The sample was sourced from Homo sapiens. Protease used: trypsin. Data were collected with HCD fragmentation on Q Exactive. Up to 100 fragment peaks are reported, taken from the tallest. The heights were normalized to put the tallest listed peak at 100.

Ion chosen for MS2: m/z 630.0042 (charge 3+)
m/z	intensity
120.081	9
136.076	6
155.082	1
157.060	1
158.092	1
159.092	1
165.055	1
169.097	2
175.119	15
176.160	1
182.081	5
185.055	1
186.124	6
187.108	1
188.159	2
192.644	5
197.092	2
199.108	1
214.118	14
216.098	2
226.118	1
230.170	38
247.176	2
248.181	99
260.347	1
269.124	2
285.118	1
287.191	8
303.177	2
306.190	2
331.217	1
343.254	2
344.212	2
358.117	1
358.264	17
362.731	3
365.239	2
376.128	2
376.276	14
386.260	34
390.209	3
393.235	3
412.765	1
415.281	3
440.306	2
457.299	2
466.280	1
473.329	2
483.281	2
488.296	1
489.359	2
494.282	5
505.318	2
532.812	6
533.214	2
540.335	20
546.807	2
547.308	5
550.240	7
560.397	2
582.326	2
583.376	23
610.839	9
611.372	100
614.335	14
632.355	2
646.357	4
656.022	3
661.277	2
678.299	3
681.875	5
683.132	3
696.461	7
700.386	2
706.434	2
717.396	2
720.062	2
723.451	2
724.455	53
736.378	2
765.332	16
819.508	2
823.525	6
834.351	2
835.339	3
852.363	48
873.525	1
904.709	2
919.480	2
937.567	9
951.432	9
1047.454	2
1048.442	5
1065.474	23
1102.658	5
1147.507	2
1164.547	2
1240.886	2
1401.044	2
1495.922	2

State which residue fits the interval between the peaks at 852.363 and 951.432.
The observed gap, 99.069, agrees with the residue mass of valine (V), 99.068.

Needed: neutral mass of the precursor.
1886.991 Da, the result of (m/z minus 1.00728) times 3.

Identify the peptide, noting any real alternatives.
[TMT6plex]-GVPGAIVNVSSQC[Carbamidomethyl]SQR
Confidence: 0.99

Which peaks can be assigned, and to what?
155.082 [int. PG], 158.092 [y1-NH3], 169.097 [int. VS-H2O], 175.119 [y1], 186.124 [int. VN-CO], 187.108 [int. VS], 214.118 [int. VN], 216.098 [int. SQ], 226.118 [int. PGA], 230.170 [cleaved tag], 287.191 [b1], 303.177 [y2], 358.117 [int. SQC[Carbamidomethyl]-H2O], 358.264 [a2], 376.128 [int. SQC[Carbamidomethyl]], 386.260 [b2], 390.209 [y3], 533.214 [y4-NH3], 540.335 [b4], 550.240 [y4], 583.376 [a5], 611.372 [b5], 661.277 [y5-NH3], 678.299 [y5], 696.461 [a6], 724.455 [b6], 765.332 [y6], 823.525 [b7], 834.351 [y7-H2O], 835.339 [y7-NH3], 852.363 [y7], 937.567 [b8], 951.432 [y8], 1047.454 [y9-H2O], 1048.442 [y9-NH3], 1065.474 [y9], 1147.507 [y10-NH3], 1164.547 [y10]